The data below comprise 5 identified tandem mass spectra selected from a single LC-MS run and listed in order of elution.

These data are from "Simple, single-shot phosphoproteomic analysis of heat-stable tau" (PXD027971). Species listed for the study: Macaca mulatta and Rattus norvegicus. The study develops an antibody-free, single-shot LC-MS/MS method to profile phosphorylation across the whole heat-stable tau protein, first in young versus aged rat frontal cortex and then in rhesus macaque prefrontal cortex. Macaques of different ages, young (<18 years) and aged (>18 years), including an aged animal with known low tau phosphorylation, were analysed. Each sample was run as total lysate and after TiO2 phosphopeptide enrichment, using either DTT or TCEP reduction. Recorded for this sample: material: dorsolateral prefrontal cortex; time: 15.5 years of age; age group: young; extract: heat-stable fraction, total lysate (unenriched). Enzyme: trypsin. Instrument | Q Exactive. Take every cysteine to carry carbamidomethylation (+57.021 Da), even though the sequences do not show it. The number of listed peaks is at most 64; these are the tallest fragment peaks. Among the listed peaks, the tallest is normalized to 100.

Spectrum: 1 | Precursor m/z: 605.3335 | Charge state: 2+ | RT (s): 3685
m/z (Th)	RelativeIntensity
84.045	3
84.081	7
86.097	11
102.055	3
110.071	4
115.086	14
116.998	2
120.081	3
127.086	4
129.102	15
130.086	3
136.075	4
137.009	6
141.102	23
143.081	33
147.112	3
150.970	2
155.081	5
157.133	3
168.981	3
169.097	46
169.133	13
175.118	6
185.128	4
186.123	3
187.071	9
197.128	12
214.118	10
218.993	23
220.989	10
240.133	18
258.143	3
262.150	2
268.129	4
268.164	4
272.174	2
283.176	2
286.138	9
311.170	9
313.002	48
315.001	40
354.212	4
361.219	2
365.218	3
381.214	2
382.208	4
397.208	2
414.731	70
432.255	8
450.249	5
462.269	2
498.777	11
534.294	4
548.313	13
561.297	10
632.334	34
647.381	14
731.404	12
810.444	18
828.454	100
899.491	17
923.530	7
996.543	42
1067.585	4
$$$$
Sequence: AAAPAPVAEAVSR [firm]
Precursor mass error: +0.9 ppm
Explained intensity: 68%
Cleavages seen: 11 of 12
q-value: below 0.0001
Precursor neutral mass: 1208.652 Da
Order taken from the database: none
Annotation: 84.045 is Imm-E-H2O; 102.055 is Imm-E; 115.086 is a2; 141.102 is int(AP-CO); 143.081 is b2; 169.097 is int(AP); 169.133 is int(PV-CO); 175.118 is y1; 186.123 is a3; 197.128 is int(PV); 214.118 is b3; 240.133 is int(AAP); 258.143 is int(AVS); 262.150 is y2; 268.164 is int(APV); 283.176 is a4; 311.170 is b4; 354.212 is a5; 361.219 is y3; 365.218 is int(PAPV); 382.208 is b5; 397.208 is int(PVAE); 414.731 is y8++; 432.255 is y4; 450.249 is y9++; 498.777 is y10++; 534.294 is y11++; 561.297 is y5; 632.334 is y6; 731.404 is y7; 810.444 is y8-H2O; 828.454 is y8; 899.491 is y9; 996.543 is y10; 1067.585 is y11

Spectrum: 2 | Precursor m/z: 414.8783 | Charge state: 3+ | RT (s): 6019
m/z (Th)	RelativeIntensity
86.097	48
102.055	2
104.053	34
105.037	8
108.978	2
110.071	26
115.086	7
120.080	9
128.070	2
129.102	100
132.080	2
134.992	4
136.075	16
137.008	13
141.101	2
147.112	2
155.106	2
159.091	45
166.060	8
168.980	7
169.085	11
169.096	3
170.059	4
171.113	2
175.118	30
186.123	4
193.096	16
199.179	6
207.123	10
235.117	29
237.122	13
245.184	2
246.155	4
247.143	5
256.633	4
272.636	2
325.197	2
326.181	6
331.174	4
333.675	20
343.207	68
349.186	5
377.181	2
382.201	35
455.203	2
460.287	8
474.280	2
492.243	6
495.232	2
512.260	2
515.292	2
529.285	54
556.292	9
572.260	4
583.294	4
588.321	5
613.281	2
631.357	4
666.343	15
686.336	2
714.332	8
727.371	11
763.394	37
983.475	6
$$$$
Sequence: MKGYPHWPAR [firm]
Precursor mass error: +0.2 ppm
Explained intensity: 59%
Cleavages seen: 8 of 9
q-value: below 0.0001
Precursor neutral mass: 1241.613 Da
Order taken from the database: G3-Y4
Annotation: 104.053 is Imm-M; 110.071 is Imm-H; 136.075 is Imm-Y; 141.101 is int(PA-CO); 159.091 is Imm-W; 169.096 is int(PA); 175.118 is y1; 186.123 is int(KG); 207.123 is int(PH-CO); 235.117 is int(PH); 246.155 is y2; 256.633 is y4-NH3++; 325.197 is y3-H2O; 326.181 is y3-NH3; 333.675 is y5++; 343.207 is y3; 349.186 is int(KGY); 382.201 is y6++; 455.203 is int(GYPH); 492.243 is y8++; 512.260 is y4-NH3; 529.285 is y4; 556.292 is y9++; 666.343 is y5; 686.336 is a6; 714.332 is b6; 763.394 is y6; 983.475 is y8

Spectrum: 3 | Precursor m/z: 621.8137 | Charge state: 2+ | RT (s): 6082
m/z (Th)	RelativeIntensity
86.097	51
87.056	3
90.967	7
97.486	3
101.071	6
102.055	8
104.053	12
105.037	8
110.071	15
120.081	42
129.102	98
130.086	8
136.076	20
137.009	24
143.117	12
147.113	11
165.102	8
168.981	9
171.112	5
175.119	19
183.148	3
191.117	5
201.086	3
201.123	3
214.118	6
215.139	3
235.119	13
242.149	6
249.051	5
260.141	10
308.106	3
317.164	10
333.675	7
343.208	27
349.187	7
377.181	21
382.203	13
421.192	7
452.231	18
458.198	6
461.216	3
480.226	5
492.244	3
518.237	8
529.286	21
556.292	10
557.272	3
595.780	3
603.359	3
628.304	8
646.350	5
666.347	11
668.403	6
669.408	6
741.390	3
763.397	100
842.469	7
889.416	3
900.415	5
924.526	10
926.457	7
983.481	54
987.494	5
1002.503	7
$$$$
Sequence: MKGYPHWPAR [firm]
Precursor mass error: +0.1 ppm
Explained intensity: 46%
Cleavages seen: 8 of 9
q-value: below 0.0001
Precursor neutral mass: 1241.613 Da
Order taken from the database: P8-A9
Annotation: 104.053 is Imm-M; 110.071 is Imm-H; 136.076 is Imm-Y; 175.119 is y1; 235.119 is int(PH); 260.141 is b2; 317.164 is b3; 333.675 is y5++; 343.208 is y3; 349.187 is int(KGY); 382.203 is y6++; 452.231 is a4; 480.226 is b4; 492.244 is y8++; 529.286 is y4; 556.292 is y9++; 666.347 is y5; 763.397 is y6; 900.415 is b7; 926.457 is y7; 983.481 is y8

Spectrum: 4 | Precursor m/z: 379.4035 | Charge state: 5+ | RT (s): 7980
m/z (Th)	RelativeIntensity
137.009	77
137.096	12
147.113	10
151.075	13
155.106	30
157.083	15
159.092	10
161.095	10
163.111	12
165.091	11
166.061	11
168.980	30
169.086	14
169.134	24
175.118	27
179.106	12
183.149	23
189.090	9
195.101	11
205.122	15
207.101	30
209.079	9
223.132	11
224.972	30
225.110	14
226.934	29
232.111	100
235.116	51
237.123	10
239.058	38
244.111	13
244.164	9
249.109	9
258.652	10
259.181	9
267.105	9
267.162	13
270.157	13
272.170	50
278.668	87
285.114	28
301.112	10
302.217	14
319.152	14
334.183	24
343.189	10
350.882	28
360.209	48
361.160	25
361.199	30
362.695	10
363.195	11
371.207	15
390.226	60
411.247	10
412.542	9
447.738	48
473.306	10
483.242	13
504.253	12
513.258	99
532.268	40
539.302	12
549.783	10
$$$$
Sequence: KVWFPHELDGQGARPR [good]
Precursor mass error: +0.3 ppm
Explained intensity: 18%
Cleavages seen: 6 of 15
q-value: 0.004
Precursor neutral mass: 1891.981 Da
Order taken from the database: K1-P5, E7-D9, G10-Q11, G12-R14
Annotation: 159.092 is Imm-W; 175.118 is y1; 270.157 is y5-NH3++; 272.170 is y2; 278.668 is y5++; 334.183 is y6-NH3++; 362.695 is y7-NH3++; 371.207 is y7++; 411.247 is y3-NH3; 412.542 is y11+++; 539.302 is y5-NH3; 549.783 is y10++

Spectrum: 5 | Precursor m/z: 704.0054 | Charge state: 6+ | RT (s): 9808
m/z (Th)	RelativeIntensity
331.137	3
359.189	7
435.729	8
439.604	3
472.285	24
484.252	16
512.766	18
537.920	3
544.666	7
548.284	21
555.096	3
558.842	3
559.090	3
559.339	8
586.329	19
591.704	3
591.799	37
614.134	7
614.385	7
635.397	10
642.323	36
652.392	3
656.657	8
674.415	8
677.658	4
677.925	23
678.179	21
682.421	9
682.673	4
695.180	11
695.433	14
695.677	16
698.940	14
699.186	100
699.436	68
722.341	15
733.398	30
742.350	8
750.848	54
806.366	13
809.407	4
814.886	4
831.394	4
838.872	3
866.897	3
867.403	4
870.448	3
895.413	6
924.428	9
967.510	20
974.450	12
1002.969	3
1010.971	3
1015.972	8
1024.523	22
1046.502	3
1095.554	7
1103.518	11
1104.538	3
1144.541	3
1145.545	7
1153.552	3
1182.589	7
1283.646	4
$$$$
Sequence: VWGSITGLTEGLHGFHVHQFGDNTQGCTSAGPHFNPLSR [good]
Precursor mass error: +0.2 ppm
Explained intensity: 45%
Cleavages seen: 12 of 38
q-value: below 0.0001
Precursor neutral mass: 4217.989 Da
Order taken from the database: V1-T24, P36-R39
Annotation: 331.137 is int(WGS); 359.189 is int(GSIT); 435.729 is y7++; 472.285 is y4; 484.252 is y8++; 512.766 is y9++; 548.284 is y10++; 586.329 is y5; 591.799 is y11++; 642.323 is y12++; 722.341 is y13++; 733.398 is y6; 742.350 is y14-NH3++; 750.848 is y14++; 806.366 is y15-NH3++; 814.886 is y15++; 870.448 is y7; 967.510 is y8; 1024.523 is y9; 1095.554 is y10; 1182.589 is y11; 1283.646 is y12